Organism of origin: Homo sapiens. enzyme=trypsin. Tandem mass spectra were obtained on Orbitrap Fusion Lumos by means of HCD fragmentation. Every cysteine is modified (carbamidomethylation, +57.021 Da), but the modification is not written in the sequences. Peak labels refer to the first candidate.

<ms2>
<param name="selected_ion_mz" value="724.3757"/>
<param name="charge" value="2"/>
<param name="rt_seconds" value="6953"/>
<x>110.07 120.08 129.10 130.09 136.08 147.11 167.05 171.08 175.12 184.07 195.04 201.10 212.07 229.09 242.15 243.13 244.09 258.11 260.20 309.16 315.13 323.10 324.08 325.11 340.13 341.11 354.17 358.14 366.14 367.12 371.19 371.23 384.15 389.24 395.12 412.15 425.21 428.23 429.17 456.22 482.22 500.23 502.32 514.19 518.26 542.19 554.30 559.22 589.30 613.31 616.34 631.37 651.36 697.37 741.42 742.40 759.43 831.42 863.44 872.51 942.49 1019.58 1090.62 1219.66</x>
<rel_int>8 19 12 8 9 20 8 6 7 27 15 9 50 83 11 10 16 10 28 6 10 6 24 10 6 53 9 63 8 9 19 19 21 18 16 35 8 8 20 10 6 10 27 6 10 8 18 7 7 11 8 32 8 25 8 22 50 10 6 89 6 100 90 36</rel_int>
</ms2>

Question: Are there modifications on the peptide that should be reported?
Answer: No, there is none to report.

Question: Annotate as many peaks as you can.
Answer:
120.08  Imm-F
129.10  y1-H2O
130.09  y1-NH3
147.11  y1
201.10  a2
212.07  b2-NH3
229.09  b2
242.15  internal LQ
243.13  internal EL
244.09  internal NE
258.11  internal QE
260.20  y2
315.13  internal NEA
340.13  b3-H2O
341.11  b3-NH3
358.14  b3
371.19  internal LQE
371.23  y3-H2O
389.24  y3
412.15  b4-NH3
429.17  b4
500.23  internal QELE
502.32  y4
518.26  internal FLQE
559.22  b5-NH3
631.37  y5
742.40  y6-NH3
759.43  y6
872.51  y7
1019.58  y8
1090.62  y9
1219.66  y10

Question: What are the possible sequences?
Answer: NNEAFLQELELK (confidence 0.99)

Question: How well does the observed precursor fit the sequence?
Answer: Calc. m/z 724.3750, error +1.0 ppm.

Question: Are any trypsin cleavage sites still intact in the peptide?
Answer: No, none.

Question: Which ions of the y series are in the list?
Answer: y1, y2, y3, y4, y5, y6, y7, y8, y9 and y10.

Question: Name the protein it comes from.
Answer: CCN family member 3 (CCN3, P48745), residues 340 to 351.